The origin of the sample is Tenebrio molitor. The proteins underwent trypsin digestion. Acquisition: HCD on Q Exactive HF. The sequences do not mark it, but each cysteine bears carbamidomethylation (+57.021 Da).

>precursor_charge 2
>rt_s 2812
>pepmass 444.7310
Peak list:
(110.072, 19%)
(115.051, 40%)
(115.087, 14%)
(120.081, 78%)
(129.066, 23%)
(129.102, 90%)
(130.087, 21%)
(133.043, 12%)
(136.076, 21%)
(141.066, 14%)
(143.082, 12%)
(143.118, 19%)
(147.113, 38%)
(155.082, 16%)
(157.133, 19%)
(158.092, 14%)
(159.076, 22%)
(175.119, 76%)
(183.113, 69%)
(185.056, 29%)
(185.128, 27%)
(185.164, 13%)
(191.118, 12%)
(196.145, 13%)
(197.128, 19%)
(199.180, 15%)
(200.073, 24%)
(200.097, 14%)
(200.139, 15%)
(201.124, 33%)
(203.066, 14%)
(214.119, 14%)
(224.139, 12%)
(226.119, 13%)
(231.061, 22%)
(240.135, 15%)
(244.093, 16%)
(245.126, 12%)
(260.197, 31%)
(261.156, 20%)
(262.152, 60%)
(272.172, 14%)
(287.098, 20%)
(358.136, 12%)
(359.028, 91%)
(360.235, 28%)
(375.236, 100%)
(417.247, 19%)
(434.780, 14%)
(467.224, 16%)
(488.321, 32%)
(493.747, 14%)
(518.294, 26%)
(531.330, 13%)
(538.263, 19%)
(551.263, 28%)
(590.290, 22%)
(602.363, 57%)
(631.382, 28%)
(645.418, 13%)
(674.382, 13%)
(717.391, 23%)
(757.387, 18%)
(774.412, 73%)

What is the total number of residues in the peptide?
Peptide length = 8 residues.

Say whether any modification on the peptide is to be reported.
Yes, it has carbamylation on the N-terminus.

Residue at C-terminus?
Arginine [R].

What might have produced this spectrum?
[+43.0058]-AGDNIISR - 0.90

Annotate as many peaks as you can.
115.051 b1; 158.092 y1-NH3; 175.119 y1; 245.126 y2-NH3; 262.152 y2; 287.098 b3; 375.236 y3; 488.321 y4; 602.363 y5; 717.391 y6; 757.387 y7-NH3; 774.412 y7

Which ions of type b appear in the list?
b1 and b3.

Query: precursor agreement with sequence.
Calculated m/z 444.7303 implies an error of +1.5 ppm.